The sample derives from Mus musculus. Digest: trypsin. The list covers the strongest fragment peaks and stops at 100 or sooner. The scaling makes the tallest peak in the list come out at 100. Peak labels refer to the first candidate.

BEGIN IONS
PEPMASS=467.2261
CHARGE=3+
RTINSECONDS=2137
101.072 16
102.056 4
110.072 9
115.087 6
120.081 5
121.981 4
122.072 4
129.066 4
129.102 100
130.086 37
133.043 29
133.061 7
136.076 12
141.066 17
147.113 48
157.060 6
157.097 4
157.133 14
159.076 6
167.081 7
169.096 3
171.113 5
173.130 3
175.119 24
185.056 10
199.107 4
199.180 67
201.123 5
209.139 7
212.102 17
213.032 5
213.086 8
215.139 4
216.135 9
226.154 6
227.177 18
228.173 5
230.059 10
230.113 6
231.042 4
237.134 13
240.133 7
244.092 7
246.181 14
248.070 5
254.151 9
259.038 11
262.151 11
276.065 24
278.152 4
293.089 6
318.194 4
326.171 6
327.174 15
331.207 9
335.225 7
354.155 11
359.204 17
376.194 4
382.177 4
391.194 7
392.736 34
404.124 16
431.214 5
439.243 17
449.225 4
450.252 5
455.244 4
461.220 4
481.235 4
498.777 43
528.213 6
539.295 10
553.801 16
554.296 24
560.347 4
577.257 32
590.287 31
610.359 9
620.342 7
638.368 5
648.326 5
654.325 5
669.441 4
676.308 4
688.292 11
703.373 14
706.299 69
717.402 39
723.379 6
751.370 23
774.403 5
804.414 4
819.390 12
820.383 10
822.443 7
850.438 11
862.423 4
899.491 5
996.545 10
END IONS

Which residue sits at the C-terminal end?
Lysine, i.e. K.

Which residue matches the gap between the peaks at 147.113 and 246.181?
The peaks are 99.068 apart, matching valine (V) with residue mass 99.068.

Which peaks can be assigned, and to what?
147.113 = y1; 246.181 = y2; 173.130 = y3^2+; 669.441 = y6; 335.225 = y6^2+; 392.736 = y7^2+; 899.491 = y8; 450.252 = y8^2+; 996.545 = y9; 498.777 = y9^2+; 276.065 = b2; 404.124 = b3; 528.213 = b9^2+; 129.102 = y1-H2O; 130.086 = y1-NH3; 228.173 = y2-H2O; 553.801 = y10-H2O^2+; 554.296 = y10-NH3^2+; 133.043 = a1; 248.070 = a2; 461.220 = precursor-H2O^3+; 101.072 = immonium Q

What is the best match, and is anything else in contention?
C(cam)DQPDDRPAVVK, probability 99%

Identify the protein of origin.
Sodium/myo-inositol cotransporter 2 (Slc5a11, Q8K0E3), residues 506 to 517.